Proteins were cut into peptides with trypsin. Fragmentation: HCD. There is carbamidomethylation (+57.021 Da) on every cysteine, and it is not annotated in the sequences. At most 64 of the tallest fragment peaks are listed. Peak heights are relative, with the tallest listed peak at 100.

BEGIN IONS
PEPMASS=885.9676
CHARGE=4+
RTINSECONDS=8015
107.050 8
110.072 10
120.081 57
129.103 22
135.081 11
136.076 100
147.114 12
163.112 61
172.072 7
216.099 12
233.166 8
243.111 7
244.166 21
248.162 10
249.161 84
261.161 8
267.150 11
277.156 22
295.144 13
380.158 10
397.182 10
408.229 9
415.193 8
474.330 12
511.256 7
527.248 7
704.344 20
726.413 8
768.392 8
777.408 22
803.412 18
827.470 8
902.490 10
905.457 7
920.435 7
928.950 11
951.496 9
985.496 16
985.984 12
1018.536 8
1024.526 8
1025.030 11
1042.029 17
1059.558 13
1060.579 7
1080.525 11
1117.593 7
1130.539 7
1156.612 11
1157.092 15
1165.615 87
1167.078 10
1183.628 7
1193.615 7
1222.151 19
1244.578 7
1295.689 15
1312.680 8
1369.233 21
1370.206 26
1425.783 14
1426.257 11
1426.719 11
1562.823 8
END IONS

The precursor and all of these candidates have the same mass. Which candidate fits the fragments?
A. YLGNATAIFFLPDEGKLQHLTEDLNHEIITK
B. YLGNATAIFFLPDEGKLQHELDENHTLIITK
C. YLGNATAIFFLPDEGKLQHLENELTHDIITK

Answer: C
Looking at matched b and y ions, we get 15 for A, 16 for B and 19 for C.

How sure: 99%
Marked peaks: 147.114 = y1, 248.162 = y2, 474.330 = y4, 726.413 = y6, 827.470 = y7, 1183.628 = y10, 1312.680 = y11, 1425.783 = y12, 1562.823 = y13, 902.490 = y15^2, 1059.558 = y18^2, 1165.615 = y20^2, 777.408 = y20^3, 1222.151 = y21^2, 1295.689 = y22^2, 1369.233 = y23^2, 277.156 = b2, 951.496 = b9, 905.457 = b24^3, 129.103 = y1-H2O, 1156.612 = y20-H2O^2, 1157.092 = y20-NH3^2, 249.161 = a2, 172.072 = int. GN, 233.166 = int. IF-CO, 243.111 = int. GNA, 261.161 = int. IF, 267.150 = int. FF-CO, 295.144 = int. FF, 408.229 = int. IFF, 527.248 = int. PDEGK, 110.072 = imm. H, 120.081 = imm. F, 136.076 = imm. Y